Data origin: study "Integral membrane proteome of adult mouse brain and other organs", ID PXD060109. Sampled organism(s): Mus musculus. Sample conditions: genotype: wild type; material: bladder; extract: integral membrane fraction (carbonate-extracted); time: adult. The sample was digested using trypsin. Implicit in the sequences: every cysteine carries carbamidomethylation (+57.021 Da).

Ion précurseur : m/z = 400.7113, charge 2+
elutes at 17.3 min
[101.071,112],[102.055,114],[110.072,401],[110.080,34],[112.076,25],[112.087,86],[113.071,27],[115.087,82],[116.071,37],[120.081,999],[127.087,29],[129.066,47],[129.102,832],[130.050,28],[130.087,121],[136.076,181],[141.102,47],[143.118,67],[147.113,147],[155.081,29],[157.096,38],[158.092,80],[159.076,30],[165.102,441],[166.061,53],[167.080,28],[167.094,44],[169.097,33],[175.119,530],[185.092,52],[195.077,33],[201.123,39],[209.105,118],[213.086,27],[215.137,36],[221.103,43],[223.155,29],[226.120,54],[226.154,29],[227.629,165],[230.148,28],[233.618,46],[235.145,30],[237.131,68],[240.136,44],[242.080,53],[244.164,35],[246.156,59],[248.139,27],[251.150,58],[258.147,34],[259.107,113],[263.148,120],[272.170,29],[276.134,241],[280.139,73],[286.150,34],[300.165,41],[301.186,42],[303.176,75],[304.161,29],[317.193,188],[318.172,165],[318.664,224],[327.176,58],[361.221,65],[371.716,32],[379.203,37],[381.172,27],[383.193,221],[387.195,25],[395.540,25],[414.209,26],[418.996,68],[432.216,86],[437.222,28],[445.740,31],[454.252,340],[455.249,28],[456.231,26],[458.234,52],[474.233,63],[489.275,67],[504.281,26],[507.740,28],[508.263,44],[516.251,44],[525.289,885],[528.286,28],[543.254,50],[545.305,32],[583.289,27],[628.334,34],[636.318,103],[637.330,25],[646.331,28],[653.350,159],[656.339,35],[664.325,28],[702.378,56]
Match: FQAHAAR
Assignment confidence: 99%
Chemical formula: C35H53N13O9
Calculated monoisotopic mass: 799.4089 Da
Matched intensity: 51%
Organism: Mus musculus
Observed mass: 799.408 Da
Residues the ladder does not order: none
Identified fragments: Imm-F (120.081), y5 (525.289), y1 (175.119), Imm-H (110.072), y4 (454.252), b2 (276.134), y6-NH3^2 (318.664), y3 (317.193), y4^2 (227.629), y6 (653.350), y5^2 (263.148), internal AH (209.105), b2-NH3 (259.107), Imm-Q (101.071), y6-NH3 (636.318), Imm-R-NH3 (112.087), y1-NH3 (158.092), internal AHA (280.139), y2 (246.156), y6^2 (327.176), y5-NH3 (508.263), y3-NH3 (300.165), y4-NH3 (437.222), a2 (248.139)